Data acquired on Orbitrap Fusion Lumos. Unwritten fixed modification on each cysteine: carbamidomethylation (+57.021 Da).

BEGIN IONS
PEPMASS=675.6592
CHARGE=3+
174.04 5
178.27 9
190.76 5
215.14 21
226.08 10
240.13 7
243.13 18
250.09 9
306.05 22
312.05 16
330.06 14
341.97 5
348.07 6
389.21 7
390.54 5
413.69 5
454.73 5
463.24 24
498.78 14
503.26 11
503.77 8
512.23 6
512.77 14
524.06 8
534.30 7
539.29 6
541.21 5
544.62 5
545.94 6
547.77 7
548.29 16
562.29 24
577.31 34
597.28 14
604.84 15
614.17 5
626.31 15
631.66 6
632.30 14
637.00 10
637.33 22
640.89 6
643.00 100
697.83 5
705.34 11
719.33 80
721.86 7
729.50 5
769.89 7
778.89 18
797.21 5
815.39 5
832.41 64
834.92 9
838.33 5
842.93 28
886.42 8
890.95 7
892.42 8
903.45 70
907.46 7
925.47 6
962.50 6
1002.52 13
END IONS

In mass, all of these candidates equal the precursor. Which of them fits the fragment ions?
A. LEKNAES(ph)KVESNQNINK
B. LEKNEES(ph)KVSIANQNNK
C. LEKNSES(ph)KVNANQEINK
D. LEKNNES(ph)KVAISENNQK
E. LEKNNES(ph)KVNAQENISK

Answer: D
Matching b and y ions: 2 for A, 2 for B, 2 for C, 10 for D and 4 for E.

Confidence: firm
Explained peaks:
a2: 215.14
b2: 243.13
y3: 389.21
b8-H3PO4++: 463.24
y4: 503.26
b8++: 512.23
b9-H3PO4++: 512.77
b10-H3PO4++: 548.29
b10++: 597.28
b11-H3PO4++: 604.84
y5: 632.30
p-H3PO4+++: 643.00
y6: 719.33
y13-H3PO4++: 721.86
b14-H3PO4++: 769.89
y14-H3PO4++: 778.89
y7-NH3: 815.39
y7: 832.41
y15-H3PO4++: 842.93
y8-NH3: 886.42
b16-H3PO4++: 890.95
y8: 903.45
y16-H3PO4++: 907.46
b8-H3PO4: 925.47
y9: 1002.52